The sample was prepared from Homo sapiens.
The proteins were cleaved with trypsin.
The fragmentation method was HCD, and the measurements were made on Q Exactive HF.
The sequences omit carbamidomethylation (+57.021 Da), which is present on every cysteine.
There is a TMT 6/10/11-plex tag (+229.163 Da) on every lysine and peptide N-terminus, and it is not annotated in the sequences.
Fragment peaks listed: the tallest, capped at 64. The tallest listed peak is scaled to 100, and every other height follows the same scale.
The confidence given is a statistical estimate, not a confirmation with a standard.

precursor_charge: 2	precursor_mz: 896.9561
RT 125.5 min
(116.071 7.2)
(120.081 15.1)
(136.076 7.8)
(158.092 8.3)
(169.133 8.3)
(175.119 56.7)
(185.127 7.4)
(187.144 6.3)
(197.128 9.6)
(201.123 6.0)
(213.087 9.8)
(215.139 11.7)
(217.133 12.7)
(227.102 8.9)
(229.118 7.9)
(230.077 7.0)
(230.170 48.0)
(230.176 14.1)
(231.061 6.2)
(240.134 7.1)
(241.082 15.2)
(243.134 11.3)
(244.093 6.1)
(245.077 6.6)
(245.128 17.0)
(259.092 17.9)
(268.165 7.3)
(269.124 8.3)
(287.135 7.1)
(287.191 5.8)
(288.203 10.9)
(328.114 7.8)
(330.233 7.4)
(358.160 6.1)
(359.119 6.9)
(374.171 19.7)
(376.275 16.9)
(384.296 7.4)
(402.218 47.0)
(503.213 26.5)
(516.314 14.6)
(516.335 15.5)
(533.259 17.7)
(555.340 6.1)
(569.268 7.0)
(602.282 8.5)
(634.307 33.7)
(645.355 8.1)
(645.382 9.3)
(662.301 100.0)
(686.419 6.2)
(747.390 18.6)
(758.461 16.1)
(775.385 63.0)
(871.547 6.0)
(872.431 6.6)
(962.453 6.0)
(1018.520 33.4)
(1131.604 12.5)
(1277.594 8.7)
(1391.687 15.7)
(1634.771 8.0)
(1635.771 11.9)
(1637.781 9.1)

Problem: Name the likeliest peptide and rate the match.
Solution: GDMEIPFEEVLER (near certain, 99%)

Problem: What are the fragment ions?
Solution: 120.081 [imm. F], 158.092 [y1-NH3], 175.119 [y1], 201.123 [int. EV-CO], 215.139 [int. EI-CO], 217.133 [int. PF-CO], 229.118 [int. EV], 230.170 [whole tag], 241.082 [int. EE-H2O], 243.134 [int. EI], 245.128 [int. PF], 259.092 [int. EE], 287.135 [y2-NH3], 287.191 [b1], 358.160 [int. EEV], 374.171 [int. MEI], 402.218 [b2], 503.213 [int. PFEE], 516.314 [y4], 533.259 [b3], 602.282 [int. PFEEV], 634.307 [a4], 645.355 [y5], 662.301 [b4], 747.390 [a5], 775.385 [b5], 872.431 [b6], 1018.520 [y8], 1131.604 [y9], 1277.594 [b9], 1391.687 [y11]

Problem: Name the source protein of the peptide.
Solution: Wolframin (WFS1, O76024), residues 82 to 94.